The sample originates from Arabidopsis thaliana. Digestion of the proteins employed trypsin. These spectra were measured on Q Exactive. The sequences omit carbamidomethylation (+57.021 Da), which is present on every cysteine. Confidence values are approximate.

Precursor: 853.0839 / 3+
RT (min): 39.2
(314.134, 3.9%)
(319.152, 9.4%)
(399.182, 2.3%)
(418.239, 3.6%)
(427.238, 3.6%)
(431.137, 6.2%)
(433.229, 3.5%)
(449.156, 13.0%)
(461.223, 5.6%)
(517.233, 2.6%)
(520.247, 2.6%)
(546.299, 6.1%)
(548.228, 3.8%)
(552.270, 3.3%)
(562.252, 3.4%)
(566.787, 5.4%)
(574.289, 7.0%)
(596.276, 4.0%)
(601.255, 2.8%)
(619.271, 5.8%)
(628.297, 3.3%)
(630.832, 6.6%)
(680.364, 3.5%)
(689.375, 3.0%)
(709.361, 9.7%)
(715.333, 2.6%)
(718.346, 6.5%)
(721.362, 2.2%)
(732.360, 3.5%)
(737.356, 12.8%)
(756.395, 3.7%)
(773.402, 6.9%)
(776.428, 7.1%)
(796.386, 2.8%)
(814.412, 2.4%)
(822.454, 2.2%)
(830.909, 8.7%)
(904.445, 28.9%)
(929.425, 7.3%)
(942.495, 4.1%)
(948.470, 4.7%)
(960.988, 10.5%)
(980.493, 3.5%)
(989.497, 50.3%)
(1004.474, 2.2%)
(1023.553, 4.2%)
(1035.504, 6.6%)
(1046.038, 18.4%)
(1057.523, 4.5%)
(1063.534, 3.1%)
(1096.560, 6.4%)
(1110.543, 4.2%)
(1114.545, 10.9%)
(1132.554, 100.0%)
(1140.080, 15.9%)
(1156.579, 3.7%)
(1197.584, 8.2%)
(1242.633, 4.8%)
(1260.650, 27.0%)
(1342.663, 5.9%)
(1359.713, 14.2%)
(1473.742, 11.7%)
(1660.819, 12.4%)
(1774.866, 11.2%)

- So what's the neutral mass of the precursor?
  Taking the proton mass 1.00728 off the m/z and then multiplying by 3 gives 2556.230 Da.

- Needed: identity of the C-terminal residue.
  Lysine (K).

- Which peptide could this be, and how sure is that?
  YDSTLGIFDADVKPSGDSALSVDGK
Confidence: almost certain, 99%
Alternatives: nothing close

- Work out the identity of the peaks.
  562.25 = b5-H2O, 566.79 = y12^2, 619.27 = b6-H2O, 630.83 = y13^2, 680.36 = y14^2, 732.36 = b7-H2O, 773.40 = y16^2, 776.43 = y8, 796.39 = b15-H2O^2, 830.91 = y17^2, 904.45 = y18^2, 948.47 = y10, 960.99 = y19^2, 980.49 = y20-H2O^2, 989.50 = y20^2, 1035.50 = y11, 1046.04 = y21^2, 1096.56 = y22^2, 1114.55 = y12-H2O, 1132.55 = y12, 1140.08 = y23^2, 1197.58 = y24^2, 1242.63 = y13-H2O, 1260.65 = y13, 1359.71 = y14, 1660.82 = y17

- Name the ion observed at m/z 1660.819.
  m/z 1660.819 is labelled y17, which refers to the last 17 residues (DADVKPSGDSALSVDGK), charge 1+.

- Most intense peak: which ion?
  The ion at m/z 1132.554 is y12, corresponding to the last 12 residues (PSGDSALSVDGK), charge 1+.

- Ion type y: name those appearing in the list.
  y8, y10, y11, y12, y13, y14, y16, y17, y18, y19, y20, y21, y22, y23 and y24.

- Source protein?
  Glyceraldehyde-3-phosphate dehydrogenase GAPA2, chloroplastic (GAPA2, Q9LPW0), residues 111 to 135; it is shared, with other genes numbering 1.